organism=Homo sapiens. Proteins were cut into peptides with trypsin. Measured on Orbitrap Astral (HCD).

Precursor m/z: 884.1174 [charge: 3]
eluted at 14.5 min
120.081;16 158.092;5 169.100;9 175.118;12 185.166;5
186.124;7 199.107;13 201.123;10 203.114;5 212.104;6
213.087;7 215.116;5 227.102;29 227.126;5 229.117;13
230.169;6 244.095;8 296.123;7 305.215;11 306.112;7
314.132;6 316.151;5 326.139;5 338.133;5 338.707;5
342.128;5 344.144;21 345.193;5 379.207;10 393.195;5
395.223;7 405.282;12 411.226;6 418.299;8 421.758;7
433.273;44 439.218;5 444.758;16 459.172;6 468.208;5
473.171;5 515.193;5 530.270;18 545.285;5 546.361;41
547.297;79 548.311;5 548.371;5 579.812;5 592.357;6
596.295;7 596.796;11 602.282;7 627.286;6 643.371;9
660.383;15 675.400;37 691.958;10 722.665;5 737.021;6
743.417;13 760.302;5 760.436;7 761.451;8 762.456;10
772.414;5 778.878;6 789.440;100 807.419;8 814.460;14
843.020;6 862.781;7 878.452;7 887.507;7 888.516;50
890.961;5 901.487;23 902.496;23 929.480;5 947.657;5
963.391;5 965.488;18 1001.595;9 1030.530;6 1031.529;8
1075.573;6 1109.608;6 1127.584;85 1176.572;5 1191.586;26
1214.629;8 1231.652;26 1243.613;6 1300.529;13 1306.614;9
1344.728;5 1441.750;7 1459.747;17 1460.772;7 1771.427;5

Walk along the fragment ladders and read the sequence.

At charge 3+, a precursor m/z of 884.1174 gives a neutral mass of 2649.330 Da.

Start at 19.018 (water plus a proton) and follow the y series from the C-terminus:
y1 175.118: +156.100 = R
y3 379.207: +204.089 = a mass that would fit F + G
y5 547.297: +168.090 = a mass that would fit A + P
y6 660.383: +113.086 = L/I
y7 807.419: +147.036 = M(+15.99)
y8 878.452: +71.033 = A
y9 965.488: +87.036 = S
y11 1191.586: +226.098 = a mass that would fit E + P
y12 1306.614: +115.028 = D
Delta mass, final y ion to intact peptide (MH+): 1343.72 = a stretch of undetermined residues

From a start of one proton (1.007), the b ions read from the N-terminal end:
b1 433.273: +432.266 = Q with the terminal +304.21
b2 546.361: +113.088 = L/I
b3 675.400: +129.039 = E
b4 789.440: +114.040 = N
b5 888.516: +99.076 = V
b6 1001.595: +113.079 = L/I
b8 1231.652: +230.057 = tentatively D + D
b9 1344.728: +113.076 = L/I
b10 1459.747: +115.019 = D

Combined: [+304.2071]-QLENVL<230.057>LD<226.098>SAM[+15.9949]L<168.090><204.089>R. These steps give only the mass of each gap. Mass does not tell L from I, so L stands for either.

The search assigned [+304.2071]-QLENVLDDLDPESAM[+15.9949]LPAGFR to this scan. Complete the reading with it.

DD accounts for the 230.057 gap (calc. 230.054).
PE accounts for the 226.098 gap (calc. 226.095).
PA accounts for the 168.090 gap (calc. 168.090).
GF accounts for the 204.089 gap (calc. 204.090).
Calculated mass 2649.328 Da; observed 2649.330 Da.

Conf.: 0.99
Ion assignments:
* 120.08 = immonium F
* 158.09 = y1-NH3
* 175.12 = y1
* 199.11 = PE-CO internal
* 201.12 = LD-CO internal
* 213.09 = DP internal
* 227.10 = PE internal
* 229.12 = LD internal
* 244.10 = EN internal
* 296.12 = PES-H2O internal
* 305.22 = whole tag
* 306.11 = SAM[+15.9949] internal
* 314.13 = PES internal
* 342.13 = DPE internal
* 344.14 = LDD internal
* 379.21 = y3
* 405.28 = a1
* 433.27 = b1
* 459.17 = DDLD internal
* 530.27 = y5-NH3
* 546.36 = b2
* 547.30 = y5
* 596.30 = y11 2+
* 660.38 = y6
* 675.40 = b3
* 743.42 = y7-CH4SO
* 761.45 = a4
* 772.41 = b4-NH3
* 789.44 = b4
* 807.42 = y7
* 814.46 = y8-CH4SO
* 862.78 = p-CH4SO 3+
* 878.45 = y8
* 888.52 = b5
* 901.49 = y9-CH4SO
* 902.50 = y9-CH4SO iso1
* 965.49 = y9
* 1001.60 = b6
* 1030.53 = y10-CH4SO
* 1127.58 = y11-CH4SO
* 1191.59 = y11
* 1214.63 = b8-NH3
* 1231.65 = b8
* 1306.61 = y12
* 1344.73 = b9
* 1441.75 = b10-H2O
* 1459.75 = b10